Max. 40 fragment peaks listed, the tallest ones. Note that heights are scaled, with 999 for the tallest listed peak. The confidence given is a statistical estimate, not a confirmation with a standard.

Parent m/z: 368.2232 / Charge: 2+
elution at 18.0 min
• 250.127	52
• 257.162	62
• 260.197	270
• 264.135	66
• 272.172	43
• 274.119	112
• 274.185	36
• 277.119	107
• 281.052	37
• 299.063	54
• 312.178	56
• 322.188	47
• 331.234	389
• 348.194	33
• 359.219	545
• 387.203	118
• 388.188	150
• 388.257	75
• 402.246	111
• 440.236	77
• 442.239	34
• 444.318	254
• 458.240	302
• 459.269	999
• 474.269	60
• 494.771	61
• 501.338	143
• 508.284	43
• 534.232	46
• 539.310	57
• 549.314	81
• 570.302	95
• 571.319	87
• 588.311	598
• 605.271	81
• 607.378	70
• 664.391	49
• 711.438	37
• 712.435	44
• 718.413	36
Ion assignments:
- 260.197: y2 +LK
- 388.257: y4 +AG
- 501.338: y5 +I
- 664.391: y6 +Y
- 348.194: b3 +AYI
- 458.240: b5-H2O
- 571.319: b6-H2O
- 359.219: parent-H2O²⁺
Proposed sequence: AYIAGLK (prob. 95%)
Modified residues: none; Molecular formula: C35H58N8O9; Share of listed intensity explained: 27%; Bonds covered: 4 of 6; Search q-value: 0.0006; Protein match: Uncharacterized protein (MXAN_0572, Q1DET2); Location: 134-140; Precursor neutral mass: 734.432 Da; Order not fixed by the main ion series: A4-G5, L6-K7

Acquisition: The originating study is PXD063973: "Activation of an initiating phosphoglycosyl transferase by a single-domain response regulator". The sample was taken from Myxococcus xanthus DK 1622. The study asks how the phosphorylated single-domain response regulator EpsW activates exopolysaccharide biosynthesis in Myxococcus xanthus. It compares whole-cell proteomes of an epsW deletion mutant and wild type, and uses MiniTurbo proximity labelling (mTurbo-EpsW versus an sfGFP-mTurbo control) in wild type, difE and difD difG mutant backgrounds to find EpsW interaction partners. Proteins were digested with trypsin. Recorded with HCD fragmentation (instrument: Orbitrap Exploris 480).